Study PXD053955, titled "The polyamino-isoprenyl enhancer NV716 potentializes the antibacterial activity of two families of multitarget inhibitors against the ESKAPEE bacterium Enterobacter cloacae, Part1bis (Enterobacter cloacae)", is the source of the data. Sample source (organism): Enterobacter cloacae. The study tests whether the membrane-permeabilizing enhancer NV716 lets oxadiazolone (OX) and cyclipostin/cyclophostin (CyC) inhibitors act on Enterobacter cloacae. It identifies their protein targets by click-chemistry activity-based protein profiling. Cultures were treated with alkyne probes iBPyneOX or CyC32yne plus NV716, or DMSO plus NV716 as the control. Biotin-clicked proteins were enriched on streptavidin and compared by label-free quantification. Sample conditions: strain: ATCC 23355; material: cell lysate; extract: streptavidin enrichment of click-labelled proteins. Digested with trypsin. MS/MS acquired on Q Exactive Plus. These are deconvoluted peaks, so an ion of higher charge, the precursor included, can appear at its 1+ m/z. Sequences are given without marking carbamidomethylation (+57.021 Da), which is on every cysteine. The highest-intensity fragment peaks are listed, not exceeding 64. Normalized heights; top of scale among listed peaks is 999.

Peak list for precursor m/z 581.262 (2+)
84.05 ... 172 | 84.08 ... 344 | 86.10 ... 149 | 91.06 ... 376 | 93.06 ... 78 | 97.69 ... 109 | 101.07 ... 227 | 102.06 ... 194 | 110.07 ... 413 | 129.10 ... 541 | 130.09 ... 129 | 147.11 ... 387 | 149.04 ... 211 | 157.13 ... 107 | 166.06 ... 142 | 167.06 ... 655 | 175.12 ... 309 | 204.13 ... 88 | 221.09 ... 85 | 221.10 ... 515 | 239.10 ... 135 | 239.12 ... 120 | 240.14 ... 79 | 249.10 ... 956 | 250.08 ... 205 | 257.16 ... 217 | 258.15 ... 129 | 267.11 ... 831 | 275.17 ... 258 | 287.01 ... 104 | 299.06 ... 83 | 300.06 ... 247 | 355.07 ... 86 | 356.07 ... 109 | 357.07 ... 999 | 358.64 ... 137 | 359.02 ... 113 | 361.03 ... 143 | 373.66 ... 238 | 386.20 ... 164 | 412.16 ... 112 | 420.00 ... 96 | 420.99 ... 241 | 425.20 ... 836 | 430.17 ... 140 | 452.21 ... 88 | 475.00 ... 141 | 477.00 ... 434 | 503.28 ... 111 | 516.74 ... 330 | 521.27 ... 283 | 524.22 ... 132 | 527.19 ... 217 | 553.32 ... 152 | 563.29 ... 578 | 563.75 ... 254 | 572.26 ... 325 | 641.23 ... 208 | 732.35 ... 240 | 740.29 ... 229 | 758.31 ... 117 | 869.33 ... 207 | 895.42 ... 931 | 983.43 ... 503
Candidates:
#1 EHYDNVEQK - 99%
Mods: none | Chemical formula: C49H72N14O19 | Monoisotopic mass: 1160.5098 Da | Matched intensity: 47% | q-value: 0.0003 | Measured neutral mass: 1160.509 Da | Order not shown by the fragments: D4-N5
Marked peaks: b2-H2O at 249.10, y7 at 895.42, b2 at 267.11, y1-H2O at 129.10, H immonium at 110.07, y1 at 147.11, K-NH3 immonium at 84.08, y8++ at 516.74, parent-H2O++ at 572.26, y2 at 275.17, y6 at 732.35, b6-H2O at 740.29, Q immonium at 101.07, y2-H2O at 257.16, b4-H2O at 527.19, b5-H2O at 641.23, b7-H2O at 869.33, a1 at 102.06, E-H2O immonium at 84.05, y3-H2O at 386.20, b3 at 430.17, y2-NH3 at 258.15, y1-NH3 at 130.09, a2 at 239.12, b6 at 758.31, b3-H2O at 412.16, y4 at 503.28